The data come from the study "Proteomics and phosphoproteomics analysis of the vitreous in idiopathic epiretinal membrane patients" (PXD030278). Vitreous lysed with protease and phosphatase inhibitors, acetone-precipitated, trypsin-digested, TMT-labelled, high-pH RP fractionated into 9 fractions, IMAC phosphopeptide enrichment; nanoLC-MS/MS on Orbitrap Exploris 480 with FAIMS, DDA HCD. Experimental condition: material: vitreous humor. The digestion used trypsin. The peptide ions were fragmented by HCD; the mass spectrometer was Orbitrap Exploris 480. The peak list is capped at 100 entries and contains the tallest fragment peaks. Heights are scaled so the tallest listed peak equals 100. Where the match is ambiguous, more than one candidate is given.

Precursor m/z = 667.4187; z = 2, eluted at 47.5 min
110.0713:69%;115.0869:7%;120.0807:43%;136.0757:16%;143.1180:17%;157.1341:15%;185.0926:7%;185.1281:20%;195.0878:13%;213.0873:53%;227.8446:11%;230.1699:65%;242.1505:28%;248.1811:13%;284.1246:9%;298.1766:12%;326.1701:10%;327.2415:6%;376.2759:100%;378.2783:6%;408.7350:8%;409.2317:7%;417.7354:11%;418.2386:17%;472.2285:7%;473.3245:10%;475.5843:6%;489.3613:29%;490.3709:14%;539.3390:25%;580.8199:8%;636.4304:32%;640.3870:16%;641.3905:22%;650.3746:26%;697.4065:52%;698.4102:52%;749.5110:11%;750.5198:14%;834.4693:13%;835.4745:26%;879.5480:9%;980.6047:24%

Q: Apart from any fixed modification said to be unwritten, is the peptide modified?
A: Yes. The peptide carries the following: a TMT 6/10/11-plex tag on K10.

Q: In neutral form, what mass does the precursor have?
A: The calculation (m/z − 1.00728) × 2 returns 1332.823 Da.

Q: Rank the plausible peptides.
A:
1. ALGITEIFIK[TMT6plex] (confidence 99%)

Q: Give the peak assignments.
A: y1 = 376.2759, y2 = 489.3613, y3 = 636.4304, y4 = 749.5110, b2 = 185.1281, b3 = 242.1505, b7 = 698.4102, a2 = 157.1341, Imm-F = 120.0807, whole tag = 230.1699

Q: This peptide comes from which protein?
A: Neuroserpin (SERPINI1, Q99574), residues 309 to 318.

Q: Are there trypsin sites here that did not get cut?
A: Missed cleavages: none.

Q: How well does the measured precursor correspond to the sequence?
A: Taking 667.4183 as the calculated m/z, the error equals +0.7 ppm.